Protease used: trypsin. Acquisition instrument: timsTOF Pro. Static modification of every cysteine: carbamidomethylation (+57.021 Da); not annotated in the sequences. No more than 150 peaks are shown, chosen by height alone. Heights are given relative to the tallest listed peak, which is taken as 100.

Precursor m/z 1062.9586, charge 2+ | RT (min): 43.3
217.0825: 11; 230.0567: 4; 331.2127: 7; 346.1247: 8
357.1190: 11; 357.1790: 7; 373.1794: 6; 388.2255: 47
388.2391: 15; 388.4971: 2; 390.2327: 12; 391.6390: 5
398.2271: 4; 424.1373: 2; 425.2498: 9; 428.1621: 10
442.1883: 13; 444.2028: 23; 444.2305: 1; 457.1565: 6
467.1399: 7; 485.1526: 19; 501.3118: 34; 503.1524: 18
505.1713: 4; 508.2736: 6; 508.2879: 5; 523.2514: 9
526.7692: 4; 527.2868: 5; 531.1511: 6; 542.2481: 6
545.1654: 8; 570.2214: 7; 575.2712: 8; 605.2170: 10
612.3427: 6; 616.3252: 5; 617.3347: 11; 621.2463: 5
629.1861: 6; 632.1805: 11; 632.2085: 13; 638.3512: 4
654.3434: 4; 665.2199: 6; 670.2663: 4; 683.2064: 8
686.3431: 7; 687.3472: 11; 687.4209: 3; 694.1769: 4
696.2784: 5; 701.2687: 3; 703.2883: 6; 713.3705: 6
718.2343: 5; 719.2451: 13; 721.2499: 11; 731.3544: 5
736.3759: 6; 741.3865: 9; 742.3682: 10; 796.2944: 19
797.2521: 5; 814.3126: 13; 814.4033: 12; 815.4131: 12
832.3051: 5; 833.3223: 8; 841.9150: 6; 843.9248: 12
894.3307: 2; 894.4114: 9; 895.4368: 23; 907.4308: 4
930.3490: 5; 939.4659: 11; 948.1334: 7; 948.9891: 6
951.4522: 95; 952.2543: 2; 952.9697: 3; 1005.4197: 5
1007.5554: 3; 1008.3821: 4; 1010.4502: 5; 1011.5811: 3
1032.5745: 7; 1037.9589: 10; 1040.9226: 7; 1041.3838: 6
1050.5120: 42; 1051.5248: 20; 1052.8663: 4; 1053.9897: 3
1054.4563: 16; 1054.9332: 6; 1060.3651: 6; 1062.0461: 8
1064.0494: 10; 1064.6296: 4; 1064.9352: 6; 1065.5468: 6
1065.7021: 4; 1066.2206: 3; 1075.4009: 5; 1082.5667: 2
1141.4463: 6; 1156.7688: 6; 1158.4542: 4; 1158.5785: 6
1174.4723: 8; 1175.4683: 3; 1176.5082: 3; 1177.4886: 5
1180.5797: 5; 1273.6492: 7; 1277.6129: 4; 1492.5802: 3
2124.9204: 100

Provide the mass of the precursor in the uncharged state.
Neutral mass = 2 × (m/z − 1.00728) = 2123.903 Da.

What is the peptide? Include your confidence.
- EDEEESLNEVGYDDIGGVR	almost certain, 99%

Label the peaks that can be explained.
217.0825 [a2]; 331.2127 [y3]; 346.1247 [a3]; 388.2255 [y4]; 485.1526 [b4-H2O]; 501.3118 [y5]; 503.1524 [b4]; 632.2085 [b5]; 713.3705 [y7-H2O]; 719.2451 [b6]; 731.3544 [y7]; 814.3126 [b7-H2O]; 832.3051 [b7]; 894.4114 [y8]; 951.4522 [y9]; 1050.5120 [y10]; 1054.4563 [prec-NH3++]; 1075.4009 [b9]; 1174.4723 [b10]; 1175.4683 [b10 iso1]; 1492.5802 [b13-NH3]; 2124.9204 [prec]

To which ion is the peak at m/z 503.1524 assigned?
m/z 503.1524, ion b4, the first 4 residues (EDEE), charge 1+.

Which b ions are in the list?
b4, b5, b6, b7, b9 and b10.

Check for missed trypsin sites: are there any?
It has none.

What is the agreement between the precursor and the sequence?
m/z (calc) = 1062.9638; error = -4.9 ppm.